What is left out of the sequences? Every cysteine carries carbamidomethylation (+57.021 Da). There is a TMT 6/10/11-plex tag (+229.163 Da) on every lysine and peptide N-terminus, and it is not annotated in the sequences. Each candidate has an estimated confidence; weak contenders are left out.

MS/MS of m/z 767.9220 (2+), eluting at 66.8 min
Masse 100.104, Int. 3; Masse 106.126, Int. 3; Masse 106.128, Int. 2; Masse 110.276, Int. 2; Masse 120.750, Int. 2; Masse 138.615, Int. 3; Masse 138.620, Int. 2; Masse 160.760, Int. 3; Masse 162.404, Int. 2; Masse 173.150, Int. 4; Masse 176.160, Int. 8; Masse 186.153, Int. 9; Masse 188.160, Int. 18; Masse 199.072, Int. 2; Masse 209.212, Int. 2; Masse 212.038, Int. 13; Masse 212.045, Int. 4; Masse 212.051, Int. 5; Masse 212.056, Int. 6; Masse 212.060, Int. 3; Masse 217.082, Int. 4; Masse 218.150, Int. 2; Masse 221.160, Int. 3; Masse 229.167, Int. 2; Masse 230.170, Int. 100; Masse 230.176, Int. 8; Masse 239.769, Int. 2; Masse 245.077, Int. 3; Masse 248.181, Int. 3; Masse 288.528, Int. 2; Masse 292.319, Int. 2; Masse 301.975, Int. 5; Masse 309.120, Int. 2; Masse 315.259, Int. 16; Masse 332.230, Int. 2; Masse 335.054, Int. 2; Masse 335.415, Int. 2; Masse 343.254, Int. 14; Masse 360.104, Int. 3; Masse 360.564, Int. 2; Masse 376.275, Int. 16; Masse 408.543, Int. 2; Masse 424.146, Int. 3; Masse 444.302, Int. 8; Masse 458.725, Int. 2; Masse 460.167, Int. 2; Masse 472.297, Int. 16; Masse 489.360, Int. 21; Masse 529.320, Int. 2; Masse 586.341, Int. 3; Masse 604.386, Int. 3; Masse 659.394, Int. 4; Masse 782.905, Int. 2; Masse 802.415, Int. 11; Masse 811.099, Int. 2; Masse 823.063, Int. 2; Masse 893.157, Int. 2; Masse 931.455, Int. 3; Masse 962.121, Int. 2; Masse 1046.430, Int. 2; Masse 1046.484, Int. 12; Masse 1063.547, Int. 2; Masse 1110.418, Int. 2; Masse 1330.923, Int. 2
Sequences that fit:
* LEGGTDEDLK: very strong
Monoisotopic mass: 1533.8292 Da; Precursor mass error: +0.2 ppm; Share of listed intensity explained: 57%; Cleavages seen: 8 of 9; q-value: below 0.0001; Neutral mass: 1533.829 Da; Stretches of unproven order: T5-D6
Fragment assignments: whole tag (230.170), a1 (315.259), b1 (343.254), int(DED) (360.104), y1 (376.275), a2 (444.302), b2 (472.297), y2 (489.360), b3 (529.320), b4 (586.341), y3 (604.386), b6 (802.415), b7 (931.455), b8 (1046.484), y8 (1063.547)

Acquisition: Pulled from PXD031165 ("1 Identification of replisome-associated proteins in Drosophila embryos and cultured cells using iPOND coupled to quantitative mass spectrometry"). Material from Drosophila melanogaster was analysed. The digest was prepared with trypsin. Note that fragmentation was by HCD.